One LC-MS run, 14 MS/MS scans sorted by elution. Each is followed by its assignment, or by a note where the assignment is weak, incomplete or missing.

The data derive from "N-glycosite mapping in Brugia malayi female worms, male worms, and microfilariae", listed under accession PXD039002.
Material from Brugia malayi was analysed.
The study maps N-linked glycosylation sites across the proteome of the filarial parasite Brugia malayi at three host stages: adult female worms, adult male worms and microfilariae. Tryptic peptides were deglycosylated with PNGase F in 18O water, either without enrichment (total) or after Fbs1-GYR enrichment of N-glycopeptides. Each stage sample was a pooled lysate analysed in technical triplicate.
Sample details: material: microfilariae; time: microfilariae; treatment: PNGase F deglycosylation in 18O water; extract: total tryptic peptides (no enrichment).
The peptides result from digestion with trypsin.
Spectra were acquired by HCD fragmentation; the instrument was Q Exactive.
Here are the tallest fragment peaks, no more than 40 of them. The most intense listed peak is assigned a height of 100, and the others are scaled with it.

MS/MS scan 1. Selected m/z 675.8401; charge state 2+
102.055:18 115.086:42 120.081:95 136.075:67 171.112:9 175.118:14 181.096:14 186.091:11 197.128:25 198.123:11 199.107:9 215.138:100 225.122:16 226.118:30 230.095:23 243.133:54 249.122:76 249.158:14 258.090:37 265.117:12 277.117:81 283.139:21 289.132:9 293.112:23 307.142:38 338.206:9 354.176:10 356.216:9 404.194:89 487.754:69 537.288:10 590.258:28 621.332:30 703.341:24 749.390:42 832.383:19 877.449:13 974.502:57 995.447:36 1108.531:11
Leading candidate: ELIYELGEPC(cam)K [0.90]
Mods: carbamidomethylation on C10
Precursor mass error: +8.8 ppm
Matched intensity: 40%
Bond coverage: 7 of 10
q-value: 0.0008
Neutral mass: 1349.666 Da
Assigned peaks:
102.055 18 a1
115.086 42 ?
120.081 95 ?
136.075 67 immonium Y
171.112 9 ?
175.118 14 ?
181.096 14 ?
186.091 11 ?
197.128 25 ?
198.123 11 ?
199.107 9 ?
215.138 100 a2
225.122 16 b2-H2O
226.118 30 ?
230.095 23 ?
243.133 54 b2
249.122 76 ?
249.158 14 ?
258.090 37 ?
265.117 12 ?
277.117 81 ?
283.139 21 ?
289.132 9 y2-H2O
293.112 23 ?
307.142 38 y2
338.206 9 b3-H2O
354.176 10 ?
356.216 9 b3
404.194 89 y3
487.754 69 ?
537.288 10 ?
590.258 28 y5
621.332 30 ?
703.341 24 y6
749.390 42 ?
832.383 19 y7
877.449 13 ?
974.502 57 ?
995.447 36 y8
1108.531 11 y9

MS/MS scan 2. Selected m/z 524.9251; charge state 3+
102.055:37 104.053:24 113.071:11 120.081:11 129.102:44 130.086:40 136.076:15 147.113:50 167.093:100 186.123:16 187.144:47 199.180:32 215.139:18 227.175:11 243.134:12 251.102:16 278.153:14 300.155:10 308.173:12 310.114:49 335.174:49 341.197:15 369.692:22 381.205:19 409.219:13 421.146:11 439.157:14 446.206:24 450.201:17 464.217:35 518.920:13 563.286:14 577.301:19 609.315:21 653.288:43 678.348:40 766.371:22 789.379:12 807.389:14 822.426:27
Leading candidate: TLH(cam)DELETIEGMK [0.70]
Neutral mass: 1571.753 Da
Assigned peaks:
102.055 37 immonium E
104.053 24 immonium M
113.071 11 ?
120.081 11 ?
129.102 44 y1-H2O
130.086 40 y1-NH3
136.076 15 ?
147.113 50 y1
167.093 100 ?
186.123 16 ?
187.144 47 a2
199.180 32 ?
215.139 18 b2
227.175 11 ?
243.134 12 int(EL)
251.102 16 ?
278.153 14 y2
300.155 10 int(IEG)
308.173 12 int(LH(cam))
310.114 49 int(H(cam)D)
335.174 49 y3
341.197 15 ?
369.692 22 ?
381.205 19 ?
409.219 13 b3
421.146 11 int(H(cam)DE-H2O)
439.157 14 int(H(cam)DE)
446.206 24 y4-H2O
450.201 17 ?
464.217 35 y4
518.920 13 prec-H2O+++
563.286 14 ?
577.301 19 y5
609.315 21 ?
653.288 43 b5
678.348 40 y6
766.371 22 b6
789.379 12 y7-H2O
807.389 14 y7
822.426 27 ?

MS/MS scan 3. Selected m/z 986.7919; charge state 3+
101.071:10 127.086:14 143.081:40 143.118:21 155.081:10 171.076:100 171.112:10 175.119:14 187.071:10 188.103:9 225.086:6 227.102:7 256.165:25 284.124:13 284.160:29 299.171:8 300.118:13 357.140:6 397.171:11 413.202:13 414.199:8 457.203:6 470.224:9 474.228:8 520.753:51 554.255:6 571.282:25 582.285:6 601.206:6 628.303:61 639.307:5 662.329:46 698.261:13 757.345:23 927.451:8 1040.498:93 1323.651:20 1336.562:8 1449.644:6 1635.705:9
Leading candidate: GIQGPEGPP(ox)GEEGDIGEP(ox)GLP(ox)GLEGPP(ox)GER [0.35]
Neutral mass: 2957.354 Da
Assigned peaks:
101.071 10 immonium Q
127.086 14 int(GP-CO)
143.081 40 int(P(ox)G-CO)
143.118 21 a2
155.081 10 int(GP)
171.076 100 int(P(ox)G)
171.112 10 b2
175.119 14 y1
187.071 10 int(EG)
188.103 9 ?
225.086 6 ?
227.102 7 int(PE)
256.165 25 ?
284.124 13 int(GPE)
284.160 29 int(P(ox)GL)
299.171 8 b3
300.118 13 int(P(ox)GE)
357.140 6 int(GEP(ox)G)
397.171 11 int(EGPP(ox))
413.202 13 int(IGEP(ox))
414.199 8 ?
457.203 6 y4-NH3
470.224 9 int(P(ox)GLEG)
474.228 8 y4
520.753 51 y10++
554.255 6 y5-NH3
571.282 25 y5
582.285 6 b6
601.206 6 int(P(ox)GEEGD)
628.303 61 y6
639.307 5 b7
662.329 46 y13++
698.261 13 ?
757.345 23 y7
927.451 8 y9
1040.498 93 y10
1323.651 20 y13
1336.562 8 b14
1449.644 6 b15
1635.705 9 b17

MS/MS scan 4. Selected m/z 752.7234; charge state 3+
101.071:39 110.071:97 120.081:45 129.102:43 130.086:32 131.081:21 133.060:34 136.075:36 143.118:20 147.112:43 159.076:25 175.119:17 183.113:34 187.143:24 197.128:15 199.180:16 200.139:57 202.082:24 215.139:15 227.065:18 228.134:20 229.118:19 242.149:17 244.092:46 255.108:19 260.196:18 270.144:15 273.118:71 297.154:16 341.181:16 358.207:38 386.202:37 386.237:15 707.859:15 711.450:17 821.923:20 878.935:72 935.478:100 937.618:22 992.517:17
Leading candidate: ASNILDQVDTATSHQTEALLK isolated at M+1 [0.90]
Mods: none
Matched intensity: 68%
Bond coverage: 8 of 20
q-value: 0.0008
Species: Brugia malayi
Neutral mass: 2255.148 Da (M+1 peak)
Assigned peaks:
101.071 39 immonium Q
110.071 97 immonium H
120.081 45 ?
129.102 43 y1-H2O
130.086 32 y1-NH3
131.081 21 a2
133.060 34 ?
136.075 36 ?
143.118 20 ?
147.112 43 y1
159.076 25 b2
175.119 17 ?
183.113 34 ?
187.143 24 y3++
197.128 15 ?
199.180 16 ?
200.139 57 int(NI-CO)
202.082 24 int(SN)
215.139 15 ?
227.065 18 ?
228.134 20 int(NI)
229.118 19 int(LD)
242.149 17 ?
244.092 46 int(DQ)
255.108 19 b3-H2O
260.196 18 y2
270.144 15 ?
273.118 71 b3
297.154 16 ?
341.181 16 ?
358.207 38 a4
386.202 37 b4
386.237 15 ?
707.859 15 y13++
711.450 17 ?
821.923 20 ?
878.935 72 y16++
935.478 100 y17++
937.618 22 ?
992.517 17 ?

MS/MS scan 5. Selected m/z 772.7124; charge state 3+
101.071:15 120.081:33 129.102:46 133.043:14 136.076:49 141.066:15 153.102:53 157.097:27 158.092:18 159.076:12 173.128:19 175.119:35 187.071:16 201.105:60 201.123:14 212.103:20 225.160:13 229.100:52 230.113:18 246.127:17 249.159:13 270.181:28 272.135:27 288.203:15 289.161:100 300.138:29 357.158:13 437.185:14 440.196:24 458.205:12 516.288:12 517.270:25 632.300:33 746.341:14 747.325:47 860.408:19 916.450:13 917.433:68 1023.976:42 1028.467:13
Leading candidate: GVIPMAGTVGEGTTQGLDDLN(deam)NR [0.85]
Mods: deamidation on N21
Precursor mass error: +3.9 ppm
Matched intensity: 74%
Bond coverage: 9 of 22
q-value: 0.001
Species: Brugia malayi
Neutral mass: 2315.115 Da
Assigned peaks:
101.071 15 immonium Q
120.081 33 ?
129.102 46 a2
133.043 14 ?
136.076 49 ?
141.066 15 int(GT-H2O)
153.102 53 ?
157.097 27 b2
158.092 18 y1-NH3
159.076 12 int(GT)
173.128 19 int(TV-CO)
175.119 35 y1
187.071 16 int(GE)
201.105 60 int(PM-CO)
201.123 14 int(TV)
212.103 20 int(TQ-H2O)
225.160 13 ?
229.100 52 int(PM)
230.113 18 int(TQ)
246.127 17 ?
249.159 13 ?
270.181 28 b3
272.135 27 y2-NH3
288.203 15 ?
289.161 100 y2
300.138 29 int(PMA)
357.158 13 int(PMAG)
437.185 14 ?
440.196 24 ?
458.205 12 int(PMAGT)
516.288 12 ?
517.270 25 y4
632.300 33 y5
746.341 14 ?
747.325 47 y6
860.408 19 y7
916.450 13 ?
917.433 68 y8
1023.976 42 y20++
1028.467 13 y9-NH3

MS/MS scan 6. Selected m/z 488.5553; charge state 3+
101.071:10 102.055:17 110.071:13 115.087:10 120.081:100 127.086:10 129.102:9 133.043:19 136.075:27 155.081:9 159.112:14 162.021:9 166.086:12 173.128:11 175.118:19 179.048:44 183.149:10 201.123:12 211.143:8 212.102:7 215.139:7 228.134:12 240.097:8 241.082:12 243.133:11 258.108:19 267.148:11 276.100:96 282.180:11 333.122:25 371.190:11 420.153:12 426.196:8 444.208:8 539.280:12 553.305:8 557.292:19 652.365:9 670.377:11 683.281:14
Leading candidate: LSVQELVDC(cam)SGPC(cam) [0.99]
Mods: carbamidomethylation on C9 and carbamidomethylation on C13
Precursor mass error: +0.6 ppm
Matched intensity: 47%
Bond coverage: 7 of 12
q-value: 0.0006
Neutral mass: 1462.644 Da
Assigned peaks:
101.071 10 immonium Q
102.055 17 immonium E
110.071 13 ?
115.087 10 ?
120.081 100 ?
127.086 10 ?
129.102 9 ?
133.043 19 immonium C(cam)
136.075 27 ?
155.081 9 ?
159.112 14 ?
162.021 9 ?
166.086 12 ?
173.128 11 a2
175.118 19 ?
179.048 44 y1
183.149 10 ?
201.123 12 b2
211.143 8 ?
212.102 7 ?
215.139 7 ?
228.134 12 ?
240.097 8 ?
241.082 12 ?
243.133 11 ?
258.108 19 ?
267.148 11 ?
276.100 96 y2
282.180 11 b3-H2O
333.122 25 y3
371.190 11 int(QEL)
420.153 12 y4
426.196 8 ?
444.208 8 int(SVQE)
539.280 12 b5-H2O
553.305 8 ?
557.292 19 b5
652.365 9 b6-H2O
670.377 11 b6
683.281 14 ?

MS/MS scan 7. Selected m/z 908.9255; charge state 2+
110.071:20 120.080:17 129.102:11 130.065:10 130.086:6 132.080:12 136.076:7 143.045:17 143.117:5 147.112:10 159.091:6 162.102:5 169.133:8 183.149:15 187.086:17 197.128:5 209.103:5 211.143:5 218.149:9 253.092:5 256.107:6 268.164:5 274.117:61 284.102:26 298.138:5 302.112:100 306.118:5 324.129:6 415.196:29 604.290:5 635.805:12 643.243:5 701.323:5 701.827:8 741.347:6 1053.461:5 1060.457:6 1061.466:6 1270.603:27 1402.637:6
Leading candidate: DWIMPIGFDHADAEAK isolated at M+1 [0.99]
Mods: none
Matched intensity: 78%
Bond coverage: 8 of 15
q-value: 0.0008
Species: Brugia malayi
Neutral mass: 1815.836 Da (M+1 peak)
Assigned peaks:
110.071 20 immonium H
120.080 17 immonium F
129.102 11 y1-H2O
130.065 10 ?
130.086 6 y1-NH3
132.080 12 ?
136.076 7 ?
143.045 17 ?
143.117 5 ?
147.112 10 y1
159.091 6 immonium W
162.102 5 ?
169.133 8 ?
183.149 15 int(PI-CO)
187.086 17 ?
197.128 5 ?
209.103 5 int(HA)
211.143 5 int(PI)
218.149 9 y2
253.092 5 int(DH)
256.107 6 ?
268.164 5 int(PIG)
274.117 61 a2
284.102 26 b2-H2O
298.138 5 ?
302.112 100 b2
306.118 5 ?
324.129 6 int(DHA)
415.196 29 b3
604.290 5 y6
635.805 12 y12++
643.243 5 ?
701.323 5 y13++
701.827 8 y13++ 13C
741.347 6 y7
1053.461 5 ?
1060.457 6 y10
1061.466 6 y10 13C
1270.603 27 y12
1402.637 6 ?

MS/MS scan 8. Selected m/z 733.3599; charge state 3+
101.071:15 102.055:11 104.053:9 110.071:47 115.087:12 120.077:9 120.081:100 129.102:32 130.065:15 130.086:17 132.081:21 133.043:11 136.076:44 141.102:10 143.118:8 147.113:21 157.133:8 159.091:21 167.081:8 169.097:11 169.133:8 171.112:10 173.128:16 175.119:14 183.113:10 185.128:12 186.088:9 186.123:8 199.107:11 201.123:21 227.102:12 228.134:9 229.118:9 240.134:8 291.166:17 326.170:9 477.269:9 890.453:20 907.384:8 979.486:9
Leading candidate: FNSGDLDSALSSLADNLSVSGK isolated at M+1 [0.60]
Neutral mass: 2197.058 Da (M+1 peak)
Assigned peaks:
101.071 15 ?
102.055 11 ?
104.053 9 ?
110.071 47 ?
115.087 12 ?
120.077 9 ?
120.081 100 immonium F
129.102 32 y1-H2O
130.065 15 ?
130.086 17 y1-NH3
132.081 21 ?
133.043 11 ?
136.076 44 ?
141.102 10 ?
143.118 8 ?
147.113 21 y1
157.133 8 ?
159.091 21 ?
167.081 8 ?
169.097 11 ?
169.133 8 ?
171.112 10 ?
173.128 16 ?
175.119 14 ?
183.113 10 ?
185.128 12 ?
186.088 9 ?
186.123 8 y2-H2O
199.107 11 ?
201.123 21 ?
227.102 12 ?
228.134 9 ?
229.118 9 ?
240.134 8 ?
291.166 17 y3
326.170 9 ?
477.269 9 y5
890.453 20 y9
907.384 8 b9
979.486 9 ?

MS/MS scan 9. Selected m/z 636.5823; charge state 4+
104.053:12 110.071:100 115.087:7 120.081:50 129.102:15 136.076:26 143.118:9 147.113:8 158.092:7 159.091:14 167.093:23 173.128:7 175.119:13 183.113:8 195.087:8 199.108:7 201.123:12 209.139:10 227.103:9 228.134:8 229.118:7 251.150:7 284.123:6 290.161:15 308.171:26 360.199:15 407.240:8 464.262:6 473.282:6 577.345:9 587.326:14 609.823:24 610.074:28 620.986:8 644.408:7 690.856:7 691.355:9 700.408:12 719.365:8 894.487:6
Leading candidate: VKDDVHLDC(cam)SN(deam)PQYLLSVVAIR isolated at M+1 [0.20] or VKDDVHLDC(cam)SNPQYLLSVVAIR isolated at M+2 [0.10] or VKDDVHLDC(cam)SNPQ(deam)YLLSVVAIR isolated at M+1 [0.05]
The 1 Da shift has two readings: isotope or deamidation.
Neutral mass: 2542.300 Da (M+1 peak)
Assigned peaks for the first candidate:
104.053 12 ?
110.071 100 immonium H
115.087 7 ?
120.081 50 ?
129.102 15 ?
136.076 26 immonium Y
143.118 9 ?
147.113 8 ?
158.092 7 y1-NH3
159.091 14 ?
167.093 23 ?
173.128 7 ?
175.119 13 y1
183.113 8 ?
195.087 8 ?
199.108 7 ?
201.123 12 ?
209.139 10 ?
227.103 9 ?
228.134 8 ?
229.118 7 ?
251.150 7 ?
284.123 6 ?
290.161 15 ?
308.171 26 ?
360.199 15 ?
407.240 8 ?
464.262 6 ?
473.282 6 ?
577.345 9 ?
587.326 14 ?
609.823 24 ?
610.074 28 ?
620.986 8 ?
644.408 7 y6
690.856 7 ?
691.355 9 ?
700.408 12 ?
719.365 8 ?
894.487 6 ?

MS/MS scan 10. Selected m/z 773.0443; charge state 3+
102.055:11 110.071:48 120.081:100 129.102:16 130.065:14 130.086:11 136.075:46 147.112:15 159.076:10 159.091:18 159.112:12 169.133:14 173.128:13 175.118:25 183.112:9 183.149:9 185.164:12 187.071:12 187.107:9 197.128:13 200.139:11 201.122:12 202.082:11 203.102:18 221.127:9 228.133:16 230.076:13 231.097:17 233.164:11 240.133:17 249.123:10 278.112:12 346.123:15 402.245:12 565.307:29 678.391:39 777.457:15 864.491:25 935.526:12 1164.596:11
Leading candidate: TEDMSNLTFLNDASVLYNLR isolated at M+1 [0.98]
Mods: none
Matched intensity: 68%
Bond coverage: 10 of 19
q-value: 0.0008
Neutral mass: 2316.111 Da (M+1 peak)
Assigned peaks:
102.055 11 immonium E
110.071 48 ?
120.081 100 immonium F
129.102 16 ?
130.065 14 ?
130.086 11 ?
136.075 46 immonium Y
147.112 15 ?
159.076 10 int(AS)
159.091 18 ?
159.112 12 int(SV-CO)
169.133 14 ?
173.128 13 ?
175.118 25 y1
183.112 9 ?
183.149 9 ?
185.164 12 ?
187.071 12 int(DA)
187.107 9 int(SV)
197.128 13 ?
200.139 11 int(NL-CO)
201.122 12 ?
202.082 11 int(SN)
203.102 18 a2
221.127 9 int(TF-CO)
228.133 16 int(NL)
230.076 13 int(ND)
231.097 17 b2
233.164 11 ?
240.133 17 ?
249.123 10 int(TF)
278.112 12 int(YN)
346.123 15 b3
402.245 12 y3
565.307 29 y4
678.391 39 y5
777.457 15 y6
864.491 25 y7
935.526 12 y8
1164.596 11 y10

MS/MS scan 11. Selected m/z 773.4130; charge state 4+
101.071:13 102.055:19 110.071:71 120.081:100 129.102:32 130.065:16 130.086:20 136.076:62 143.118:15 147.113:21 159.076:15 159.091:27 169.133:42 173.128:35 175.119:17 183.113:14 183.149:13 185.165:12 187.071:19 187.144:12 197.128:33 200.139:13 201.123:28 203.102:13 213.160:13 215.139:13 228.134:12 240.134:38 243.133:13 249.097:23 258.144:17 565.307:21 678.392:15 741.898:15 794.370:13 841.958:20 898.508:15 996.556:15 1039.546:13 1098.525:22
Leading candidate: GSIFVQHEAEPVISISGLSVVNSDQHLVK isolated at M+1 [0.90]
Mods: none
Matched intensity: 46%
Bond coverage: 7 of 28
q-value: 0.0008
Neutral mass: 3089.623 Da (M+1 peak)
Assigned peaks:
101.071 13 immonium Q
102.055 19 immonium E
110.071 71 immonium H
120.081 100 immonium F
129.102 32 y1-H2O
130.065 16 ?
130.086 20 y1-NH3
136.076 62 ?
143.118 15 ?
147.113 21 y1
159.076 15 ?
159.091 27 ?
169.133 42 ?
173.128 35 ?
175.119 17 ?
183.113 14 ?
183.149 13 ?
185.165 12 ?
187.071 19 ?
187.144 12 ?
197.128 33 ?
200.139 13 ?
201.123 28 ?
203.102 13 ?
213.160 13 ?
215.139 13 ?
228.134 12 ?
240.134 38 b3-H2O
243.133 13 ?
249.097 23 ?
258.144 17 b3
565.307 21 ?
678.392 15 ?
741.898 15 y14++
794.370 13 ?
841.958 20 y16++
898.508 15 y17++
996.556 15 y19++
1039.546 13 y9
1098.525 22 b10

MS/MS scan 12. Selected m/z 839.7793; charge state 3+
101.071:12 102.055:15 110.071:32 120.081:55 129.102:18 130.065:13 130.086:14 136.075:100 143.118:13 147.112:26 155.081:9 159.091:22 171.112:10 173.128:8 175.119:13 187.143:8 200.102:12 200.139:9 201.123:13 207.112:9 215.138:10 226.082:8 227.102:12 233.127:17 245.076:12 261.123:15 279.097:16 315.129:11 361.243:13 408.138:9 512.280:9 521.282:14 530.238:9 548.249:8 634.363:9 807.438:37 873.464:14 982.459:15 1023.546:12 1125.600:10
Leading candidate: INHGVLITGYGIEDNLPYWTIK isolated at M+1 [0.90]
Mods: none
Matched intensity: 61%
Bond coverage: 6 of 21
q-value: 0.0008
Species: Brugia malayi
Neutral mass: 2516.316 Da (M+1 peak)
Assigned peaks:
101.071 12 ?
102.055 15 immonium E
110.071 32 immonium H
120.081 55 ?
129.102 18 y1-H2O
130.065 13 ?
130.086 14 y1-NH3
136.075 100 immonium Y
143.118 13 int(GI-CO)
147.112 26 y1
155.081 9 ?
159.091 22 immonium W
171.112 10 int(GI)
173.128 8 ?
175.119 13 ?
187.143 8 int(IT-CO)
200.102 12 ?
200.139 9 a2
201.123 13 ?
207.112 9 ?
215.138 10 int(IT)
226.082 8 ?
227.102 12 ?
233.127 17 int(PY-CO)
245.076 12 int(ED)
261.123 15 int(PY)
279.097 16 ?
315.129 11 ?
361.243 13 y3
408.138 9 ?
512.280 9 ?
521.282 14 b5
530.238 9 ?
548.249 8 int(PYWT)
634.363 9 b6
807.438 37 y6
873.464 14 ?
982.459 15 ?
1023.546 12 ?
1125.600 10 b11

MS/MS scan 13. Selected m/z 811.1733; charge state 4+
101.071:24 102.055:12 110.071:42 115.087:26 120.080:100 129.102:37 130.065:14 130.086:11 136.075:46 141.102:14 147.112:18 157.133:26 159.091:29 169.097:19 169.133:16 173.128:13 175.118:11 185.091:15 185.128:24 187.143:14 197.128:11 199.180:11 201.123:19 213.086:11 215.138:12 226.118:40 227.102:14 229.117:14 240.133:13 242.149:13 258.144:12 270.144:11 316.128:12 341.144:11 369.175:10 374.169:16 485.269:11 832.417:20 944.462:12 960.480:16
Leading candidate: LAEEKPEFLGTIDPQIADLSIQWEQLEK isolated at M+1 [0.60]
Neutral mass: 3240.664 Da (M+1 peak)
Assigned peaks:
101.071 24 immonium Q
102.055 12 immonium E
110.071 42 ?
115.087 26 ?
120.080 100 immonium F
129.102 37 y1-H2O
130.065 14 ?
130.086 11 y1-NH3
136.075 46 ?
141.102 14 ?
147.112 18 y1
157.133 26 a2
159.091 29 immonium W
169.097 19 ?
169.133 16 ?
173.128 13 ?
175.118 11 ?
185.091 15 ?
185.128 24 b2
187.143 14 ?
197.128 11 ?
199.180 11 ?
201.123 19 ?
213.086 11 ?
215.138 12 ?
226.118 40 ?
227.102 14 ?
229.117 14 ?
240.133 13 ?
242.149 13 ?
258.144 12 y2-H2O
270.144 11 ?
316.128 12 ?
341.144 11 int(DPQ)
369.175 10 ?
374.169 16 int(PEF)
485.269 11 ?
832.417 20 y6
944.462 12 b8
960.480 16 y7

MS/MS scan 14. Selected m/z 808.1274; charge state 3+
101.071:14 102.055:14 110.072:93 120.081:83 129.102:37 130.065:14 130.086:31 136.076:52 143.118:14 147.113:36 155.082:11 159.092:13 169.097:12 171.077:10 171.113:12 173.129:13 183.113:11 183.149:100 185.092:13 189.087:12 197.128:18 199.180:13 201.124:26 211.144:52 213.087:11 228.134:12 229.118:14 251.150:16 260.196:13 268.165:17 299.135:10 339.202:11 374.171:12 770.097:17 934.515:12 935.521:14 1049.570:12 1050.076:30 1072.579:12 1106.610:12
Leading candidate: LPIGATSILIEELHSTTNSLAIK isolated at M+1 [0.60]
Neutral mass: 2421.360 Da (M+1 peak)
Assigned peaks:
101.071 14 ?
102.055 14 immonium E
110.072 93 immonium H
120.081 83 ?
129.102 37 y1-H2O
130.065 14 ?
130.086 31 y1-NH3
136.076 52 ?
143.118 14 ?
147.113 36 y1
155.082 11 ?
159.092 13 ?
169.097 12 ?
171.077 10 ?
171.113 12 ?
173.129 13 ?
183.113 11 ?
183.149 100 a2
185.092 13 ?
189.087 12 ?
197.128 18 ?
199.180 13 ?
201.124 26 ?
211.144 52 b2
213.087 11 ?
228.134 12 ?
229.118 14 ?
251.150 16 ?
260.196 13 y2
268.165 17 int(PIG)
299.135 10 ?
339.202 11 int(PIGA)
374.171 12 ?
770.097 17 y22+++
934.515 12 y9
935.521 14 y9 13C
1049.570 12 y20++
1050.076 30 y20++ 13C
1072.579 12 b21-H2O++
1106.610 12 ?